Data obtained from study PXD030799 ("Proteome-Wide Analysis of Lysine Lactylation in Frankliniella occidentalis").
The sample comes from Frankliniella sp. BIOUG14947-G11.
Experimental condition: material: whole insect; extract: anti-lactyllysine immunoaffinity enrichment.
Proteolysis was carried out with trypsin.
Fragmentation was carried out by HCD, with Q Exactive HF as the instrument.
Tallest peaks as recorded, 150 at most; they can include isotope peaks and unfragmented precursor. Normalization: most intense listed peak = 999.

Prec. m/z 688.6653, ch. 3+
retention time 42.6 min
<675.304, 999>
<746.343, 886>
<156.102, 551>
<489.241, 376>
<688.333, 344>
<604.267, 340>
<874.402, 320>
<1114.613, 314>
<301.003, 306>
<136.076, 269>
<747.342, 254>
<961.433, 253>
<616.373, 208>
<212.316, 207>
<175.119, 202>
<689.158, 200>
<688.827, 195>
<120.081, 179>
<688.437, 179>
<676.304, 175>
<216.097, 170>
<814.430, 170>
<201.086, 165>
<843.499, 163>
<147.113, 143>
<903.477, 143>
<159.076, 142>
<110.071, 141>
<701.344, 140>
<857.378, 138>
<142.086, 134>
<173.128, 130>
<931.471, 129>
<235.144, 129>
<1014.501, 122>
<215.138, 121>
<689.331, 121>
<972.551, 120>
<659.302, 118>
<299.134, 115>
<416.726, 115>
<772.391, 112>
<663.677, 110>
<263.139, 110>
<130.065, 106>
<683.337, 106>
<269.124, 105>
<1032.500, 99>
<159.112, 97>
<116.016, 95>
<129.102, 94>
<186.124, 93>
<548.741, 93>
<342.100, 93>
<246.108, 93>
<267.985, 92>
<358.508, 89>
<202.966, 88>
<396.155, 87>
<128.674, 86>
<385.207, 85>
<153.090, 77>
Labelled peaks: 175.12 is y1 | 489.24 is y4 | 604.27 is y5 | 675.30 is y6 | 746.34 is y7 | 874.40 is y8 | 961.43 is y9 | 246.11 is b3 | 416.73 is b8++ | 903.48 is b9 | 857.38 is y8-NH3 | 299.13 is b4-H2O | 701.34 is b7-H2O | 814.43 is b8-H2O | 1014.50 is b10-H2O | 1032.50 is parent++ | 159.08 is internal-GT | 201.09 is internal-AE | 216.10 is internal-SQ | 385.21 is internal-LAEA | 676.30 is y6 isotope | 747.34 is y7 isotope
Match: SGTATTK(+72.02)LAEASQAADEANR
Certainty: highly likely
PTMs: lactylation on K7 | Chemical formula: C82H138N26O36 | Theoretical neutral mass: 2062.9767 Da | Error: -1.3 ppm | Bonds covered: 10 of 19 | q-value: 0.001 | Residues the ladder does not order: S1-T3, A4-L8, E10-A11, E17-N19